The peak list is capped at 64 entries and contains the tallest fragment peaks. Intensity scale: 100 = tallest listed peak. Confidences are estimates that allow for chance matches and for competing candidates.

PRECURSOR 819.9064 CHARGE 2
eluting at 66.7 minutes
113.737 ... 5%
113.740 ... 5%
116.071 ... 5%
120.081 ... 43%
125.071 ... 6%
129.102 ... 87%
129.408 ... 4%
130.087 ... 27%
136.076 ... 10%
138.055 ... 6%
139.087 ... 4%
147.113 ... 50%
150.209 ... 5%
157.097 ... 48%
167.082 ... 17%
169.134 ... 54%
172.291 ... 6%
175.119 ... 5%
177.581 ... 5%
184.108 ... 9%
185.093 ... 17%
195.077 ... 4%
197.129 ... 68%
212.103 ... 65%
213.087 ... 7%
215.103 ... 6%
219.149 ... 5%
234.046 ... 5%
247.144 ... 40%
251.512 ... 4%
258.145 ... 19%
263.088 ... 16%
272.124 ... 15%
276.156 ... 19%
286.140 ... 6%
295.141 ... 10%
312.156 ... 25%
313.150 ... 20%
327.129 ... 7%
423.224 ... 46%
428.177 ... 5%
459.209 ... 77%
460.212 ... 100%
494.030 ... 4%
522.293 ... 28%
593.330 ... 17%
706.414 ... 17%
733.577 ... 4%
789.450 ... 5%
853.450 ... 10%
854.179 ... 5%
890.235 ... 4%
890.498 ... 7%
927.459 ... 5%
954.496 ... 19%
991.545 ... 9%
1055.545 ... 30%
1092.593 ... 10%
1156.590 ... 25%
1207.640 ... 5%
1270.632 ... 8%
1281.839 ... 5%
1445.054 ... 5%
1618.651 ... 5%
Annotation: y1 +K = 147.113, y2 +E = 276.156, y3 +F = 423.224, y4 +V = 522.293, y5 +A = 593.330, y6 +L = 706.414, y7 +M[Oxidation] = 853.450, y8 +T = 954.496, y9 +T = 1055.545, y10 +T = 1156.590, y11 +N = 1270.632, b2 +GV = 157.097, b3 +D = 272.124, y1-NH3 = 130.087, y2-H2O = 258.145, y7-CH4SO = 789.450, y8-CH4SO = 890.498, y9-CH4SO = 991.545, y10-CH4SO = 1092.593, b2-H2O = 139.087, a2 = 129.102, int PN-CO = 184.108, int DP-CO = 185.093, int PN = 212.103, int DP = 213.087, int VD = 215.103, int VF-CO = 219.149, int VF = 247.144, int PNT-H2O = 295.141, int VDP = 312.156, int PNT = 313.150, int DPN = 327.129, int DPNT = 428.177, immonium F = 120.081
First choice: GVDPNTTTM[Oxidation]LAVFEK
Confidence: very high
Mods: oxidation on M9 | Precursor mass error: +0.7 ppm | Backbone bonds with an ion: 13 of 14 | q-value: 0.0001 | Residues the ladder does not order: G1-V2

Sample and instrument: enzyme=trypsin. Data were collected on Q Exactive.